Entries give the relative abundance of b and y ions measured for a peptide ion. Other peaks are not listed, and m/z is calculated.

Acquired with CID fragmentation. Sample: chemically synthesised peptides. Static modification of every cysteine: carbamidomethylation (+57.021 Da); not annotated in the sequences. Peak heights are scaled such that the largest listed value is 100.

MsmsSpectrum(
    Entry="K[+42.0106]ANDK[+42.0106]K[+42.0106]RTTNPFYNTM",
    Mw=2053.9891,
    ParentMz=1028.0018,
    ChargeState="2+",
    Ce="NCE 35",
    moz=[356.193,365.149,471.220,528.212,622.790,642.339,690.865,707.843,764.399,772.333,792.896,811.431,845.931,850.409,886.376,902.952,907.431,953.476,967.532,987.424,1068.580,1088.472,1169.627,1244.573,1283.670,1380.723,1414.678,1527.791,1584.784,1690.855,1804.898],
    rel_int=[2.0,2.0,4.0,3.0,7.0,16.0,2.0,3.0,5.0,50.0,6.0,12.0,35.0,2.0,13.0,28.0,10.0,49.0,13.0,6.0,4.0,6.0,15.0,7.0,100.0,1.0,1.0,31.0,2.0,12.0,1.0],
    annotation=["b3+","y3+","b4+","y4+","y10++","b10++","b11++","y11++","b12++","y6+","y12++","b6+","b13++","y13++","y7+","b14++","y14++","b15++","b7+","y8+","b8+","y9+","b9+","y10+","b10+","b11+","y11+","b12+","y12+","b13+","b14+"]
)

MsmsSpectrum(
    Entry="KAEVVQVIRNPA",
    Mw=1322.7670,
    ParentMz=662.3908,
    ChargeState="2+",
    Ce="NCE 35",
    moz=[187.108,200.139,301.151,328.192,329.182,377.727,399.235,428.250,448.769,457.252,498.303,512.319,527.319,569.341,570.336,598.343,617.867,655.377,669.404,754.446,797.463,867.530,896.531,995.600,1023.631,1124.642,1137.674,1195.679],
    rel_int=[3.0,3.0,10.0,4.0,11.0,1.0,4.0,21.0,2.0,60.0,3.0,24.0,36.0,95.0,78.0,25.0,22.0,12.0,41.0,34.0,100.0,34.0,96.0,36.0,38.0,32.0,29.0,40.0],
    annotation=["y2+","b2+","y3+","b6++","b3+","b7++","y7++","b4+","y8++","y4+","y9++","b9++","b5+","b10++","y5+","y11++","b11++","b6+","y6+","b7+","y7+","b8+","y8+","y9+","b9+","y10+","b10+","y11+"]
)

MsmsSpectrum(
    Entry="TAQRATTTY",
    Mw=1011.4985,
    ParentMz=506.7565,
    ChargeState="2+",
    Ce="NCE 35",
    moz=[173.092,182.081,283.129,301.151,315.172,356.685,365.696,384.177,416.220,420.714,456.233,457.252,485.224,528.289,556.261,629.337,712.362,730.384,831.432,840.421,911.458],
    rel_int=[12.0,46.0,78.0,2.0,2.0,7.0,16.0,45.0,49.0,30.0,8.0,19.0,17.0,29.0,9.0,90.0,28.0,100.0,90.0,48.0,1.0],
    annotation=["b2+","y1+","y2+","b3+","b6++","y6++","b7++","y3+","b8++","y7++","y8++","b4+","y4+","b5+","y5+","b6+","y6+","b7+","b8+","y7+","y8+"]
)

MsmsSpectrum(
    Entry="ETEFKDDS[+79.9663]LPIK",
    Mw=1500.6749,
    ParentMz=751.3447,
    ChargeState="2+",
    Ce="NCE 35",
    moz=[231.098,260.197,357.250,360.140,375.669,376.683,433.182,434.197,470.334,498.244,507.209,516.682,571.778,573.224,635.304,636.300,637.332,678.292,686.823,865.357,867.386,995.481,1032.356,1142.549,1145.440,1271.592,1355.577],
    rel_int=[2.0,7.0,100.0,14.0,3.0,12.0,3.0,4.0,65.0,6.0,8.0,5.0,24.0,23.0,25.0,17.0,35.0,3.0,33.0,16.0,30.0,21.0,5.0,19.0,7.0,1.0,10.0],
    annotation=["b2+","y2+","y3+","b3+","b6++","y6++","b7++","y7++","y4+","y8++","b4+","b8++","y9++","b9++","b5+","y10++","y5+","b11++","y11++","b7+","y7+","y8+","b8+","y9+","b9+","y10+","b11+"]
)

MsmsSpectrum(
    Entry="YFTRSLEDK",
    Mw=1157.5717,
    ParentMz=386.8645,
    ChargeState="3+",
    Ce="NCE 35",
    moz=[147.113,262.140,311.139,374.203,424.727,449.227,498.261,506.740],
    rel_int=[3.0,6.0,10.0,2.0,100.0,2.0,37.0,3.0],
    annotation=["y1+","y2+","b2+","y6++","y7++","b7++","y8++","b8++"]
)